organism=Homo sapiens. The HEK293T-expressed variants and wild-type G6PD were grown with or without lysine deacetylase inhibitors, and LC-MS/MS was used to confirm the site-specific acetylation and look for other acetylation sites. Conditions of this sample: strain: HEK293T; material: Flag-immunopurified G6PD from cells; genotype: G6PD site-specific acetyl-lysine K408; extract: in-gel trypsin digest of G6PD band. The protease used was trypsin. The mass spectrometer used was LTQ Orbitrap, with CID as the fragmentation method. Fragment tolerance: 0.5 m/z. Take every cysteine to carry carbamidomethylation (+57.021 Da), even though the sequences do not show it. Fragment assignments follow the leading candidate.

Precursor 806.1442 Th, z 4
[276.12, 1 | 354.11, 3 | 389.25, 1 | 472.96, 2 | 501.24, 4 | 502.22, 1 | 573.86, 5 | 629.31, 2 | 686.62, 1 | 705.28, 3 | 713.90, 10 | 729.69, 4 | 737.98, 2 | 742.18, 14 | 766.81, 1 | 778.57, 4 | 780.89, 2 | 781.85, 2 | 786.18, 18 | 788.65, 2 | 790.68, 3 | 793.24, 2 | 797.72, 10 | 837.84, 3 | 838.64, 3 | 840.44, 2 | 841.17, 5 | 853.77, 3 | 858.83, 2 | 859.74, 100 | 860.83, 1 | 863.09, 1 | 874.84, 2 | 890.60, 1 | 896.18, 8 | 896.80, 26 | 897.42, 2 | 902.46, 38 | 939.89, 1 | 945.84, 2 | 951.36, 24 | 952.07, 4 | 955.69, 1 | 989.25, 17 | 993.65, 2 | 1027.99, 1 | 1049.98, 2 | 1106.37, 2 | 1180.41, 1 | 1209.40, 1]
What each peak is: 354.11 [b3-H2O]; 501.24 [b4-H2O]; 502.22 [b4-H2O isotope]; 629.31 [b5-H2O]; 859.74 [y16++]; 896.18 [y25-H2O+++ or y25-NH3+++]
Rank 1: EELFQGDAFHQSDTHIFIIM[+15.9949]GASGDLAKK
Probability: 0.90
Modified residues: oxidation on M20 | Molecular formula: C143H217N37O46S | Theoretical neutral mass: 3220.5499 Da | Precursor mass error: -0.7 ppm | Bonds covered: 1 of 28 | Protein match: Glucose-6-phosphate 1-dehydrogenase (G6PD, P11413) | Residues: 18-46 | Species: Homo sapiens